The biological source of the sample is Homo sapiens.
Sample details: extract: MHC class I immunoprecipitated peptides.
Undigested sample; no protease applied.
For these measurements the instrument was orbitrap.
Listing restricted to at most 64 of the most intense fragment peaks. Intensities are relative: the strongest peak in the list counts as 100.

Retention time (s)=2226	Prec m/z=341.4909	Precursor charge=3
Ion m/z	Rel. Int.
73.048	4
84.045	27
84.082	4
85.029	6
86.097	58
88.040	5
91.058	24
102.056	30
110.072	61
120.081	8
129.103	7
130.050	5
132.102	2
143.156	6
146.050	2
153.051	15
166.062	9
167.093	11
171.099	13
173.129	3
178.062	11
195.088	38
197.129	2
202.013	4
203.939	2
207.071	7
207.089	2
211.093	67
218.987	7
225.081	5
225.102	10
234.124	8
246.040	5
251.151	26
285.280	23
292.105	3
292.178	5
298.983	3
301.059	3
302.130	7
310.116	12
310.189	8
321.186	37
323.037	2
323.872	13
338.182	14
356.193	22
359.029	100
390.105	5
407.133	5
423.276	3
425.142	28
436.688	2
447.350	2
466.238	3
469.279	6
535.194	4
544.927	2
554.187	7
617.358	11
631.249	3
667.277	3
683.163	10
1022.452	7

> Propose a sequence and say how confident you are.
GHDDEIHSI
P(correct): 99%

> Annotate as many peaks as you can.
132.102 -> y1; 356.193 -> y3; 469.279 -> y4; 195.088 -> b2; 310.116 -> b3; 425.142 -> b4; 554.187 -> b5; 667.277 -> b6; 338.182 -> y3-H2O; 292.105 -> b3-H2O; 407.133 -> b4-H2O; 167.093 -> a2; 1022.452 -> parent; 84.045 -> imm(E-H2O); 86.097 -> imm(L/I); 88.040 -> imm(D); 102.056 -> imm(E); 110.072 -> imm(H)